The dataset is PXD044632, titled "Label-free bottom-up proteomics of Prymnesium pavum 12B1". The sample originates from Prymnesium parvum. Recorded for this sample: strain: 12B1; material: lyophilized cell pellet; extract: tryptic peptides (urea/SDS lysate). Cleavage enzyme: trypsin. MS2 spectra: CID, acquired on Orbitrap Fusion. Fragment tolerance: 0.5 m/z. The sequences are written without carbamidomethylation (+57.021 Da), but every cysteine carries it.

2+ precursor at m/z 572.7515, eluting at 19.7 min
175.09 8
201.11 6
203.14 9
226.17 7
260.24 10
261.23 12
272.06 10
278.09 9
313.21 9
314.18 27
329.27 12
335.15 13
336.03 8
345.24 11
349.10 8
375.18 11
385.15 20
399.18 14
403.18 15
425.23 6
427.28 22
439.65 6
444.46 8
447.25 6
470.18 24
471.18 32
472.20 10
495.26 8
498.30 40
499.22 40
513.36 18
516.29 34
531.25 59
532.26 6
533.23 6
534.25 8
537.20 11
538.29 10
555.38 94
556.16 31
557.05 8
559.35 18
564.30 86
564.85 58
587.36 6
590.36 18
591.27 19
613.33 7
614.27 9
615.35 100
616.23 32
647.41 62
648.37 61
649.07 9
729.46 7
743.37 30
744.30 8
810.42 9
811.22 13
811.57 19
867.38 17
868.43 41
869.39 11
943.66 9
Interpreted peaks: 555.38 is b6; 647.41 is y7; 498.30 is b5; 590.36 is y6; 867.38 is b10-NH3 or y9; 335.15 is b4; 261.23 is y2; 537.20 is b6-H2O; 375.18 is y3; 260.24 is b3-H2O; 810.42 is y8; 278.09 is b3
Rank 1: GGYGYGGSANNK
Estimated probability: 99%
Mods: none | Molecular formula: C48H69N15O18 | Theoretical neutral mass: 1143.4945 Da | Precursor mass error: -5.3 ppm | Share of listed intensity explained: 23% | Bond coverage: 6 of 11 | Neutral mass: 1143.488 Da | Order not fixed by the main ion series: G1-Y3, G7-A9, N11-K12